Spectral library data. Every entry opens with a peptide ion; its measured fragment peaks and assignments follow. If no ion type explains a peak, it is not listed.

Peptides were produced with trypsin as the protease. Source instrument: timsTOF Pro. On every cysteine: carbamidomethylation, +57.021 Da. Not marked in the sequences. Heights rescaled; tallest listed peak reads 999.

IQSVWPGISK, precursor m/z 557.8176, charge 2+
216.136 27 y2-H2O+
234.146 91 y2+
268.167 24 internal PGI
284.141 20 internal WP
311.173 22 b3-H2O+
355.198 47 internal PGIS
373.187 56 internal SVW
483.289 19 y5-H2O+
501.300 999 y5+
670.352 38 y6-NH3+
687.380 304 y6+
873.487 227 y8+
984.521 128 y9-NH3+
1001.542 44 y9+
Confidence: firm, 99%

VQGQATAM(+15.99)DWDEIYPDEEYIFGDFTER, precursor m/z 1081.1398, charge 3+
342.129 52 internal PDE
405.207 87 y3+
471.169 129 internal PDEE
484.246 115 b5+
552.272 53 y4+
634.233 435 internal PDEEY
667.307 191 y5+
724.326 631 y6+
747.322 207 internal PDEEYI
803.368 96 b8+
871.395 999 y7+
881.879 72 y14-H2O++
890.898 47 y14++
918.400 151 b9+
984.476 284 y8+
1147.543 61 y9+
1219.503 142 b11+
1331.520 38 b12-NH3+
1348.545 507 b12+
1349.558 155 b12+ isotope
1461.629 799 b13+
1617.708 221 y13+
1624.697 173 b14+
Confidence: firm, 99%

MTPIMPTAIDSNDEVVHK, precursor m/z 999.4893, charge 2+
284.173 17 y2+
312.143 13 b3-H2O+
546.278 17 a5+
574.271 130 b5+
611.350 20 y5+
704.351 11 y13-NH3++
778.381 40 y14++
840.437 11 y7+
843.411 19 b8+
933.965 14 y17++
990.471 21 precursor-H2O++
1042.475 21 y9+
1155.561 16 y10+
1424.708 137 y13+
1765.879 344 y16+
1997.960 999 precursor+
Confidence: firm, 99%